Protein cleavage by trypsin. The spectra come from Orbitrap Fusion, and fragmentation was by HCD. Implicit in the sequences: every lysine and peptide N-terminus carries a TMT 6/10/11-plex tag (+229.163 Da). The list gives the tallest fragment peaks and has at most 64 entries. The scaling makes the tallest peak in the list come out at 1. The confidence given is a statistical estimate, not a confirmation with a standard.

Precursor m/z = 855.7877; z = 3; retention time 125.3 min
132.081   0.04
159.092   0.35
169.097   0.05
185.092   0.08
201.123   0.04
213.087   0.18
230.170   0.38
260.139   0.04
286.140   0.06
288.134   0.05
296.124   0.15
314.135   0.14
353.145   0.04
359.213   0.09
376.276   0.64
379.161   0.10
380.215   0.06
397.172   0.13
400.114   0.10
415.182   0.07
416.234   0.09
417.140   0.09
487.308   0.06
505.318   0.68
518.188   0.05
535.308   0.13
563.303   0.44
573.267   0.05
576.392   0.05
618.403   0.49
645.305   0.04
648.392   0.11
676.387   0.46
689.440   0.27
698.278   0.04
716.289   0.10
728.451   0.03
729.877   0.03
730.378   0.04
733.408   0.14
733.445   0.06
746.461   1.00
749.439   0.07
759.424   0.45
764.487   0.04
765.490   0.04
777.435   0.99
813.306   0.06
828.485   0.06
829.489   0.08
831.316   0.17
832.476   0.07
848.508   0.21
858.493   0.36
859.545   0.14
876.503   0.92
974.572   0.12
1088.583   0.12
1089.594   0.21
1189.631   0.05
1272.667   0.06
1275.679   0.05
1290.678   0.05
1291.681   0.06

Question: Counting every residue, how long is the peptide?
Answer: 19 residues.

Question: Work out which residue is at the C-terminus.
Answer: Lysine [K].

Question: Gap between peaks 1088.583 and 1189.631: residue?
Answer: The gap equals 101.048 and corresponds to threonine (T), which has a residue mass of 101.048.

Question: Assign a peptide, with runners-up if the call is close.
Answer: EGFITVPDTTWDDIGALEK (99%)

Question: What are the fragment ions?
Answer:
159.092: W immonium
185.092: int(PD-28)
201.123: int(TV)
213.087: int(PD)
230.170: whole tag
260.139: int(TW-28)
286.140: int(DIG)
288.134: int(TW)
296.124: int(PDT-18)
314.135: int(PDT)
359.213: b1
376.276: y1
415.182: int(PDTT)
416.234: b2
417.140: int(WDD)
487.308: y2-18
505.318: y2
518.188: int(TWDD)
535.308: a3
563.303: b3
618.403: y3
648.392: a4
676.387: b4
689.440: y4
716.289: int(PDTTWD)
728.451: y5-18
730.378: y11-18^2
746.461: y5
749.439: a5
759.424: b5-18
777.435: b5
848.508: a6
858.493: b6-18
859.545: y6
876.503: b6
974.572: y7
1088.583: b8
1089.594: y8
1189.631: b9
1272.667: b10-18
1275.679: y9
1290.678: b10
1291.681: b10 iso1

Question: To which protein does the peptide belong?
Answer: Smallminded, isoform A (smid, Q9VS62), residues 651 to 669.

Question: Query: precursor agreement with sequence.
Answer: Since the calculated m/z is 855.7878, the error works out to -0.1 ppm.